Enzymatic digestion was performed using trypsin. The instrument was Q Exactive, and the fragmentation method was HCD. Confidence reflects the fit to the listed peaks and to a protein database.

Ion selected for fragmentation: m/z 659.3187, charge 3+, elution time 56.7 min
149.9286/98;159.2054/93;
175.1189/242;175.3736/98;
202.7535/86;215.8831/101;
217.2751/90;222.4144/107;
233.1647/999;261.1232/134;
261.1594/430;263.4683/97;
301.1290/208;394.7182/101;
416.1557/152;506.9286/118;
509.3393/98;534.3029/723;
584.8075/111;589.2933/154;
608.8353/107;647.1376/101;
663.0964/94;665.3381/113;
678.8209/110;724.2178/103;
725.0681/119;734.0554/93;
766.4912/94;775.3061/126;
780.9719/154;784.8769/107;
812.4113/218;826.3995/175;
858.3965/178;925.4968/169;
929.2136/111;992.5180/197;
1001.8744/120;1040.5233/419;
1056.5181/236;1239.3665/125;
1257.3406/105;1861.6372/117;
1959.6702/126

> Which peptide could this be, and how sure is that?
LFM[+15.9949]LDYHDIFMPYVR
ID confidence: 0.99

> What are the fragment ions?
  175.12 y1
  233.16 a2
  261.12 PY internal
  261.16 b2
  301.13 YH internal
  416.16 DYH internal
  534.30 y4
  589.29 y9(2+)
  665.34 y5
  784.88 y12(2+)
  812.41 y6
  826.40 y13-CH4SO(2+)
  858.40 y13(2+)
  925.50 y7
  1040.52 y8

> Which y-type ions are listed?
y1, y4, y5, y6, y7, y8, y9, y12 and y13.

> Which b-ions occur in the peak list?
b2.